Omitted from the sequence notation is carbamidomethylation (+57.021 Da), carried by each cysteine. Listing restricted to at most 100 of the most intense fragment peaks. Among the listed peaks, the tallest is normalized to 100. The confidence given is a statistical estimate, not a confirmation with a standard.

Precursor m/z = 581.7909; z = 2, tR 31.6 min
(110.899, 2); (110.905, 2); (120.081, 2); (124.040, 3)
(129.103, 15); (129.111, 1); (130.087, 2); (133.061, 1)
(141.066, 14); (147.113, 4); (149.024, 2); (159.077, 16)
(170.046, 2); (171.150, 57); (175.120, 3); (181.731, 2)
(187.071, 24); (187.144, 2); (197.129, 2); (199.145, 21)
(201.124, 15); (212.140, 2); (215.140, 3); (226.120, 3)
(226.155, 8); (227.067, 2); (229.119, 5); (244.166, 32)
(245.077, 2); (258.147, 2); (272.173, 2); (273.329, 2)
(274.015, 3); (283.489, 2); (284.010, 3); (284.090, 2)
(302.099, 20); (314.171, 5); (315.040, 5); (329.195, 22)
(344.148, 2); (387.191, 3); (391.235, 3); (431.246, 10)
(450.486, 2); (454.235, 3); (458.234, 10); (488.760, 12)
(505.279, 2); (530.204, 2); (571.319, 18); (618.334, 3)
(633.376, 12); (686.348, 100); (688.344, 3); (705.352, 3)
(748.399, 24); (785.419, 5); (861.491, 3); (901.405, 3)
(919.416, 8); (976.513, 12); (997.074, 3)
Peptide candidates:
* GEDLDKNFPK - very strong
PTMs: none | Theoretical neutral mass: 1161.5666 Da | Cleavages seen: 8 of 9 | Source protein: Protein-lysine methyltransferase METTL21C (METTL21C, Q5VZV1) | Species: Homo sapiens | Residues whose order the peaks leave open: G1-E2
Peak labels: y1 +K = 147.113 | y2 +P = 244.166 | y3 +F = 391.235 | y4 +N = 505.279 | y5 +K = 633.376 | y6 +D = 748.399 | y7 +L = 861.491 | y7++ = 431.246 | y8 +D = 976.513 | y8++ = 488.760 | b2 +GE = 187.071 | b3 +D = 302.099 | b5 +LD = 530.204 | b8 +KNF = 919.416 | y1-H2O = 129.103 | y1-NH3 = 130.087 | y2-H2O = 226.155 | b3-H2O = 284.090 | b8-H2O = 901.405 | a2 = 159.077 | DLD internal = 344.148 | imm. F = 120.081

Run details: The sample was taken from Homo sapiens. MS/MS fragmentation: HCD.